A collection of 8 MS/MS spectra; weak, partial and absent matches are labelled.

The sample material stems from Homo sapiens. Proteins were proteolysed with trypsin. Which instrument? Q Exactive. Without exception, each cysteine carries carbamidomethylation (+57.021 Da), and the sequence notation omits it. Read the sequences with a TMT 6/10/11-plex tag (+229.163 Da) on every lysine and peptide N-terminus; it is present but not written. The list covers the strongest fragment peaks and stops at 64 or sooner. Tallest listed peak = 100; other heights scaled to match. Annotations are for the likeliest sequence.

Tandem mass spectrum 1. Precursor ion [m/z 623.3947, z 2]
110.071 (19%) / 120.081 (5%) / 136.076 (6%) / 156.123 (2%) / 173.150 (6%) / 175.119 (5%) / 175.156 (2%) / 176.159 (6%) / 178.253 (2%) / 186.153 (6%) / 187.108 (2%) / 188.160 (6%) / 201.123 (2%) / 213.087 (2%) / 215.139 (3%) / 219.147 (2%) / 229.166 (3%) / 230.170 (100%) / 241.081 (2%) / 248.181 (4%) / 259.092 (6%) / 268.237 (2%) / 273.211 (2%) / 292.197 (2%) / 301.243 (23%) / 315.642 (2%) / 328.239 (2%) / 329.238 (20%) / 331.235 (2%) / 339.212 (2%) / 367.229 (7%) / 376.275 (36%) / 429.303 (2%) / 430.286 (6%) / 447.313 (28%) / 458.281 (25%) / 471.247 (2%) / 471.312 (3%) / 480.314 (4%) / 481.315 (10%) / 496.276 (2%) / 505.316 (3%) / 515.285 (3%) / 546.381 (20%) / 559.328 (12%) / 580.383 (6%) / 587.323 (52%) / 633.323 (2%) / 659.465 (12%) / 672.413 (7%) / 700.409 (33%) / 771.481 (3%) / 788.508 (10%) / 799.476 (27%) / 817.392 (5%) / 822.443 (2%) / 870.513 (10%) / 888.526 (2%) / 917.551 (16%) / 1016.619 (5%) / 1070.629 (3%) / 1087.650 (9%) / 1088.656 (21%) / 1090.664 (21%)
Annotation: 376.275 [y1 +K] | 447.313 [y2 +A] | 546.381 [y3 +V] | 659.465 [y4 +I] | 788.508 [y5 +E] | 917.551 [y6 +E] | 329.238 [b1 +V] | 458.281 [b2 +E] | 587.323 [b3 +E] | 700.409 [b4 +I] | 799.476 [b5 +V] | 870.513 [b6 +A] | 429.303 [y2-18] | 771.481 [y5-17] | 301.243 [a1] | 430.286 [a2] | 559.328 [a3] | 672.413 [a4] | 241.081 [int. EE-18] | 259.092 [int. EE] | 471.247 [int. EEIV] | 230.170 [whole tag]
Best candidate: VEEIVAK (prob. 50%); or VEELVAK (prob. 50%)
The I/L forms fit the peaks equally well.

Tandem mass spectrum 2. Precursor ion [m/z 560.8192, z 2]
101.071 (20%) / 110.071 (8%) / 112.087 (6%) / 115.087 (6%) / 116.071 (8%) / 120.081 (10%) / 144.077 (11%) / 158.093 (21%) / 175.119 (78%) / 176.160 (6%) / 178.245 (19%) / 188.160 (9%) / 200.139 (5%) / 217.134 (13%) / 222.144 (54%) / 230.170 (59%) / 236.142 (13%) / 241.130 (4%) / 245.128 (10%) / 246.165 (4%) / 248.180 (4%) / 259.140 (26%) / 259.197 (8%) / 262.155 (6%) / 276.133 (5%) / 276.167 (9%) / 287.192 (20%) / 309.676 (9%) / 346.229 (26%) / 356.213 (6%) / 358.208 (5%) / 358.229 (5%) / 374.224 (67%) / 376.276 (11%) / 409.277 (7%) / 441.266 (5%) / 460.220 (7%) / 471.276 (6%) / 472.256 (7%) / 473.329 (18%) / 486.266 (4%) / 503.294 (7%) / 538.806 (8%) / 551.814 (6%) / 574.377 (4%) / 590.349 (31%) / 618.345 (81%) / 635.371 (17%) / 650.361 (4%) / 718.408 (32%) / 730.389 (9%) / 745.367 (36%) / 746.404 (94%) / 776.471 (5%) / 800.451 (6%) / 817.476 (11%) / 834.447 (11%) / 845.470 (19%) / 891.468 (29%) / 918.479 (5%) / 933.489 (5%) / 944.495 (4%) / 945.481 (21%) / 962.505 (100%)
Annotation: 175.119 [y1 +R] | 276.167 [y2 +T] | 503.294 [y4 +QV] | 650.361 [y5 +F] | 834.447 [y7 +SP] | 287.192 [b1 +G] | 374.224 [b2 +S] | 471.276 [b3 +P] | 618.345 [b4 +F] | 746.404 [b5 +Q] | 845.470 [b6 +V] | 158.093 [y1-17] | 259.140 [y2-17] | 358.208 [y3-17] | 486.266 [y4-17] | 730.389 [y6-17] | 356.213 [b2-18] | 259.197 [a1] | 346.229 [a2] | 590.349 [a4] | 718.408 [a5] | 817.476 [a6] | 551.814 [precursor-18(2+)] | 217.134 [int. PF-28] | 245.128 [int. PF] | 276.133 [int. FQ] | 460.220 [int. SPFQ] | 472.256 [int. PFQV] | 101.071 [immonium Q] | 112.087 [immonium R-17] | 120.081 [immonium F] | 230.170 [whole tag]
Best candidate: GSPFQVTR (prob. 99%)
Theoretical neutral mass: 1119.6239 Da | Bond coverage: 7 of 7 | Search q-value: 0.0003 | Source protein: Dipeptidyl peptidase 3 (DPP3, Q9NY33)

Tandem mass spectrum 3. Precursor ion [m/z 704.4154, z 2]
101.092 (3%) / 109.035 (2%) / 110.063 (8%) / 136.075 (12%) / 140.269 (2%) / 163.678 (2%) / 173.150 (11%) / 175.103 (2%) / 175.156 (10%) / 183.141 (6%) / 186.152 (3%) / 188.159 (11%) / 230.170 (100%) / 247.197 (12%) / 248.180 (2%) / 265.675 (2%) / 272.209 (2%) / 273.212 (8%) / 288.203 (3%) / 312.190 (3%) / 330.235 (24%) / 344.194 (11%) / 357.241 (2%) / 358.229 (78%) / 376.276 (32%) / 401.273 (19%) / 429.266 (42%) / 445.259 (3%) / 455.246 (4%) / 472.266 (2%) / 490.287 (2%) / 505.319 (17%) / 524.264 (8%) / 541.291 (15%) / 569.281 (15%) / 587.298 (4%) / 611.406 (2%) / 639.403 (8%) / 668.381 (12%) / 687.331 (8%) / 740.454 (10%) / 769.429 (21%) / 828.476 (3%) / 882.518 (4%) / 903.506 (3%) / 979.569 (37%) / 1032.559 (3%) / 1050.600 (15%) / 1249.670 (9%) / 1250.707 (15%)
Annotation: 376.276 [y1 +K] | 505.319 [y2 +E] | 668.381 [y3 +Y] | 769.429 [y4 +T] | 882.518 [y5 +L] | 979.569 [y6 +P] | 490.287 [y6(2+)] | 1050.600 [y7 +A] | 358.229 [b1 +Q] | 429.266 [b2 +A] | 639.403 [b4 +PL] | 740.454 [b5 +T] | 903.506 [b6 +Y] | 1032.559 [b7 +E] | 330.235 [a1] | 401.273 [a2] | 611.406 [a4] | 312.190 [int. PLT] | 136.075 [immonium Y] | 230.170 [whole tag]
Best candidate: QAPLTYEK (prob. 99%)
Theoretical neutral mass: 1406.8175 Da | Bond coverage: 7 of 7 | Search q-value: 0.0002 | Source protein: AT-rich interactive domain-containing protein 1A (ARID1A, O14497)

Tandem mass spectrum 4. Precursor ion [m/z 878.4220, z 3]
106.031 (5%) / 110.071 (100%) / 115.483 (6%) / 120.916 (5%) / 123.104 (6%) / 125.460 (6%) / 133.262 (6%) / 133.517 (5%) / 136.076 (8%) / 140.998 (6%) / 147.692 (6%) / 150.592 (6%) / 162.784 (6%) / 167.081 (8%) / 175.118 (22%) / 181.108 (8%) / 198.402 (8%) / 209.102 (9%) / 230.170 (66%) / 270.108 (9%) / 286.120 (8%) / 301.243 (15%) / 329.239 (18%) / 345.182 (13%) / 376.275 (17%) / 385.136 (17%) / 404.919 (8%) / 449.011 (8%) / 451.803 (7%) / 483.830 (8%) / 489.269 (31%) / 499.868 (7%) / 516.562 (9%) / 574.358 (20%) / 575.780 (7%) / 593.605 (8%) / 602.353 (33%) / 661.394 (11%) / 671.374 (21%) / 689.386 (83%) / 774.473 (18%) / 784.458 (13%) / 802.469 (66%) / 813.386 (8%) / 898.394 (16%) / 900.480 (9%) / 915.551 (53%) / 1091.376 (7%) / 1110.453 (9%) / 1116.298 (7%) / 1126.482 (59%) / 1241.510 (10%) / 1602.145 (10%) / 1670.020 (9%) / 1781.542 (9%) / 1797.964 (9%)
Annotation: 175.118 [y1 +R] | 898.394 [y8] | 1126.482 [y10 +PM] | 1241.510 [y11 +D] | 329.239 [b1 +V] | 489.269 [b2 +C] | 602.353 [b3 +I] | 689.386 [b4 +S] | 802.469 [b5 +I] | 915.551 [b6 +L] | 671.374 [b4-18] | 784.458 [b5-18] | 301.243 [a1] | 574.358 [a3] | 661.394 [a4] | 774.473 [a5] | 181.108 [int. HA-28] | 209.102 [int. HA] | 270.108 [int. PGD] | 286.120 [int. PMG] | 385.136 [int. PGDD] | 110.071 [immonium H] | 136.076 [immonium Y] | 230.170 [whole tag]
Best candidate: VCISILHAPGDDPMGYESSAER (prob. 90%)
Theoretical neutral mass: 2632.2464 Da | Bond coverage: 10 of 21 | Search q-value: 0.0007 | Source protein: Ubiquitin-conjugating enzyme E2 G2 (UBE2G2, P60604)

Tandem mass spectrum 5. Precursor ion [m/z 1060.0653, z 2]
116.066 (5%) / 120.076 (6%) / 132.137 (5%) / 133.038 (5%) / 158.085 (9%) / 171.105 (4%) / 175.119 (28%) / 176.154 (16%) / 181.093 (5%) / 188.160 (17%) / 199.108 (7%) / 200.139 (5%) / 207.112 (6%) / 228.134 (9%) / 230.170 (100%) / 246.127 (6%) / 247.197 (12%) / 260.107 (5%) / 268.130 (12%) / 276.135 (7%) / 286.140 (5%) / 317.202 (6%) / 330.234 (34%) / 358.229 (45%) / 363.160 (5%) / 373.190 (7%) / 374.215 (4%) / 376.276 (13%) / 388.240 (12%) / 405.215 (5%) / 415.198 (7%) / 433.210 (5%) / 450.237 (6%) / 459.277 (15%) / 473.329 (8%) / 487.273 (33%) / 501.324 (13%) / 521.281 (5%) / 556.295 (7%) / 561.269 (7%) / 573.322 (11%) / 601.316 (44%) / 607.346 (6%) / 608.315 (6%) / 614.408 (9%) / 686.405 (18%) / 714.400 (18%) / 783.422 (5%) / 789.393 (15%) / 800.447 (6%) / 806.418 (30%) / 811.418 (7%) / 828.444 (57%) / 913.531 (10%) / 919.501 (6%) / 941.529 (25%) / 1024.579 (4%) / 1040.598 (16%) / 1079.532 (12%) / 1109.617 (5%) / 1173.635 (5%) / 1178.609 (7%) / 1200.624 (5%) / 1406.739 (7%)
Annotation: 175.119 [y1 +R] | 374.215 [y3 +QA] | 521.281 [y4 +F] | 608.315 [y5 +S] | 806.418 [y7 +PT] | 919.501 [y8 +I] | 1079.532 [y9 +C] | 1178.609 [y10 +V] | 358.229 [b1 +Q] | 487.273 [b2 +E] | 601.316 [b3 +N] | 714.400 [b4 +L] | 828.444 [b5 +N] | 941.529 [b6 +L] | 1040.598 [b7 +V] | 1200.624 [b8 +C] | 789.393 [y7-17] | 811.418 [b5-17] | 330.234 [a1] | 459.277 [a2] | 573.322 [a3] | 686.405 [a4] | 800.447 [a5] | 913.531 [a6] | 199.108 [int. PT] | 200.139 [int. NL-28] | 228.134 [int. NL] | 260.107 [int. VC] | 268.130 [int. PTS-18] | 276.135 [int. FQ] | 286.140 [int. PTS] | 373.190 [int. LVC] | 433.210 [int. PTSF] | 561.269 [int. PTSFQ] | 230.170 [whole tag]
Best candidate: QENLNLVCIPTSFQAR (prob. 99%)
Theoretical neutral mass: 2118.1095 Da | Bond coverage: 13 of 15 | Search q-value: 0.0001 | Source protein: Ribose-5-phosphate isomerase (RPIA, P49247)

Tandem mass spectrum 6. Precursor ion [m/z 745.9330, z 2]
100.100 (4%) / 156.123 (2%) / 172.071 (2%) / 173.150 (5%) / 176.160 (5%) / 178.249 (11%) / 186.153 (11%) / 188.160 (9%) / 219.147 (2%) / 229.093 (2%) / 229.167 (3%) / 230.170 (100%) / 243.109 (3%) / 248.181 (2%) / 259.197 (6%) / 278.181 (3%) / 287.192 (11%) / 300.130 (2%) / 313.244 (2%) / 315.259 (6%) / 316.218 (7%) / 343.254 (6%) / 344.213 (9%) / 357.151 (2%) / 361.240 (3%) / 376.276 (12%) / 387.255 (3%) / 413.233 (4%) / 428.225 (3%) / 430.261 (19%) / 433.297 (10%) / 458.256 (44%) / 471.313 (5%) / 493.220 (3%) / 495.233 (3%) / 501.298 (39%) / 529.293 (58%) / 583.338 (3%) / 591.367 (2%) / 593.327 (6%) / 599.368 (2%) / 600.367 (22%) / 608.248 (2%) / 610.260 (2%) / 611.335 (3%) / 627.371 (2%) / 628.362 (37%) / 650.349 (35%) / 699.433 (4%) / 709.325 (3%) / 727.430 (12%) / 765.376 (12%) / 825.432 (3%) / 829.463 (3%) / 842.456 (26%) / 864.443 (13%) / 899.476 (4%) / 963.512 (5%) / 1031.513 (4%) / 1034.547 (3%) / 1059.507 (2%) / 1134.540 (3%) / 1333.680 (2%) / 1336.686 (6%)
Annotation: 376.276 [y1 +K] | 591.367 [y3 +TN] | 343.254 [b1 +I] | 471.313 [b2 +Q] | 599.368 [b3 +Q] | 829.463 [b5 +TE] | 315.259 [a1] | 230.170 [whole tag]
Best candidate: IQQTEATNK (prob. 90%)
Theoretical neutral mass: 1489.8506 Da | Bond coverage: 6 of 8 | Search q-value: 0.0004 | Source protein: Myomegalin (PDE4DIP, Q5VU43)

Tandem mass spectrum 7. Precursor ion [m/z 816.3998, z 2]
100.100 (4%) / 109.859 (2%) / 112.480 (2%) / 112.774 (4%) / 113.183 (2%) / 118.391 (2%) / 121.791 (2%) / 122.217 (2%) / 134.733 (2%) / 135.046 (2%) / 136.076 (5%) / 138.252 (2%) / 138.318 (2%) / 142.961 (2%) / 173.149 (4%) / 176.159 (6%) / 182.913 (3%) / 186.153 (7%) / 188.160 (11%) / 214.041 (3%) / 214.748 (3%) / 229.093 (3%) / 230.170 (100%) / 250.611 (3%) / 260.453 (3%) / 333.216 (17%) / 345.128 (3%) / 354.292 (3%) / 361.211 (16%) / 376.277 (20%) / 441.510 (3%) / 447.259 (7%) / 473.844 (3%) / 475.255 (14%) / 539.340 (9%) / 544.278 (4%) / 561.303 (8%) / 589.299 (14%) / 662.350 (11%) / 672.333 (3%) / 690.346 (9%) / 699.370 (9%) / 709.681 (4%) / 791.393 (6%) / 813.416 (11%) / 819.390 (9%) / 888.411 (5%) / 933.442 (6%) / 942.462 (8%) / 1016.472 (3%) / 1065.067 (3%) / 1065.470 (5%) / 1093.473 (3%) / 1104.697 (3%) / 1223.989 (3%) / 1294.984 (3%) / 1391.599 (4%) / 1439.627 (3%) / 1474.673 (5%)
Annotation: 376.277 [y1 +K] | 539.340 [y2 +Y] | 699.370 [y3 +C] | 813.416 [y4 +N] | 942.462 [y5 +E] | 361.211 [b1 +M] | 475.255 [b2 +N] | 589.299 [b3 +N] | 690.346 [b4 +T] | 819.390 [b5 +E] | 1093.473 [b7 +NC] | 672.333 [b4-18] | 333.216 [a1] | 447.259 [a2] | 561.303 [a3] | 662.350 [a4] | 791.393 [a5] | 1065.470 [a7] | 229.093 [int. NN] | 136.076 [immonium Y] | 230.170 [whole tag]
Best candidate: MNNTENCYK (prob. 99%)
Theoretical neutral mass: 1630.7849 Da | Bond coverage: 8 of 8 | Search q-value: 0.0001 | Source protein: Gamma-tubulin complex component 3 (TUBGCP3, Q96CW5)

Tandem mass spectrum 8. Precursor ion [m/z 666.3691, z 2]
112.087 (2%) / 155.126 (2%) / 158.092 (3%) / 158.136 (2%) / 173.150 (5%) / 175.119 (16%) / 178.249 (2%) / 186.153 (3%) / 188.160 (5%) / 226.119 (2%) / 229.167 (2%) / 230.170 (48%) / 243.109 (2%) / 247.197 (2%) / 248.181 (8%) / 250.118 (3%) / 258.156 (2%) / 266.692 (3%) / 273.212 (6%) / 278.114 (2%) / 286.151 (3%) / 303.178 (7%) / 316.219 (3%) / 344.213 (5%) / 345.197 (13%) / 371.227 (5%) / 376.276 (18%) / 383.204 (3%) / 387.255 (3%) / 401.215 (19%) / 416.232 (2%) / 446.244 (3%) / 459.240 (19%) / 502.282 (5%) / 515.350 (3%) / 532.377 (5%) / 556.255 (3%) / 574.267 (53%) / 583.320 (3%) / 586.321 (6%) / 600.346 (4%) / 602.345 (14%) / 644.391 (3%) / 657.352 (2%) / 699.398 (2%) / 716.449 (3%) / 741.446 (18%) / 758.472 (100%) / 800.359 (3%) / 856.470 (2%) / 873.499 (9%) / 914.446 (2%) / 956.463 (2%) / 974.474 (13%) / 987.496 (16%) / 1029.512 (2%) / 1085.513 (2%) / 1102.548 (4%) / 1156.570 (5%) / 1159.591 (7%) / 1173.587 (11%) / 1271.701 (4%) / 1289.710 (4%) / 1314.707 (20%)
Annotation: 376.276 [y1 +K] | 532.377 [y2 +R] | 758.472 [y4 +PE] | 873.499 [y5 +D] | 344.213 [b1 +N] | 459.240 [b2 +D] | 574.267 [b3 +D] | 800.359 [b5 +PE] | 956.463 [b6 +R] | 515.350 [y2-17] | 644.391 [y3-17] | 741.446 [y4-17] | 371.227 [y4-17(2+)] | 856.470 [y5-17] | 556.255 [b3-18] | 316.219 [a1] | 258.156 [int. ER-28] | 286.151 [int. ER] | 383.204 [int. PER] | 112.087 [immonium R-17] | 230.170 [whole tag]
Best candidate: NDDPERK (prob. 98%)
Theoretical neutral mass: 1330.7247 Da | Bond coverage: 5 of 6 | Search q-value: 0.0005 | Source protein: Ras-related protein Rab-35 (RAB35, Q15286)